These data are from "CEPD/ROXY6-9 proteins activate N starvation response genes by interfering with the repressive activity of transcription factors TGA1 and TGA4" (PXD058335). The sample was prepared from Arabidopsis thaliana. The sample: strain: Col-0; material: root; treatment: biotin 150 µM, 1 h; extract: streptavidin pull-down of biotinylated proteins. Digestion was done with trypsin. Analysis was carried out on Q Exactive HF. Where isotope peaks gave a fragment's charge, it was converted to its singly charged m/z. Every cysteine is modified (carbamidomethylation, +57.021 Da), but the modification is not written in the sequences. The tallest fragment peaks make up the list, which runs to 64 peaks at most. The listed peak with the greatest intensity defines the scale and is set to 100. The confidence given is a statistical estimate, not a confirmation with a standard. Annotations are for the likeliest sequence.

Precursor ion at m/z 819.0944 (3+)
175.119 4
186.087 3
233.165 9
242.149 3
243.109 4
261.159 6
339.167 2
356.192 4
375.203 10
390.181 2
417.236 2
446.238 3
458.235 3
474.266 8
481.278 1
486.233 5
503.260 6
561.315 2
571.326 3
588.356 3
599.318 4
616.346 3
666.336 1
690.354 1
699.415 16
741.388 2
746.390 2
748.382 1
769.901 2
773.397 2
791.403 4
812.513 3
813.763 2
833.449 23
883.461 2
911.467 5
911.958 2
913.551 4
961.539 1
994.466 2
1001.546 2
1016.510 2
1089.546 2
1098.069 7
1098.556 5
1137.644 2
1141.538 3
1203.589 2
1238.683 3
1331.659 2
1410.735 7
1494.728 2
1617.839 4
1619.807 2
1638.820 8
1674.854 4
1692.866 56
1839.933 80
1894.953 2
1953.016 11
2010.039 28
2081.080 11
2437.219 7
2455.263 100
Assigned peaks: [(175.119, "y1+ +R"), (474.266, "y4+ +PTT"), (699.415, "y6+ +PK"), (913.551, "y8+ +TL"), (1137.644, "y10+ +SH"), (1238.683, "y11+ +T"), (1410.735, "y13+ +GD"), (741.388, "y14++ +A"), (769.901, "y15++ +G"), (1692.866, "y17+ +GP"), (1839.933, "y18+ +F"), (1953.016, "y19+ +I"), (2010.039, "y20+ +G"), (2081.080, "y21+ +A"), (1098.069, "y22++ +N"), (261.159, "b2+ +FL"), (375.203, "b3+ +N"), (446.238, "b4+ +A"), (503.260, "b5+ +G"), (616.346, "b6+ +I"), (1617.839, "y16-H2O+"), (1674.854, "y17-H2O+"), (911.467, "y18-H2O++"), (911.958, "y18-NH3++"), (1089.546, "y22-NH3++"), (486.233, "b5-NH3+"), (599.318, "b6-NH3+"), (746.390, "b7-NH3+"), (233.165, "a2+"), (2455.263, "p+"), (186.087, "int NA"), (242.149, "int AGI"), (243.109, "int NAG"), (356.192, "int LNAG")]
Candidate sequences:
1) FLNAGIFGPGAGDTSHTLPKPTTR (99%)
Calculated mass: 2454.2656 Da | Source protein: Phenylalanine ammonia-lyase 4 (PAL4, Q9SS45)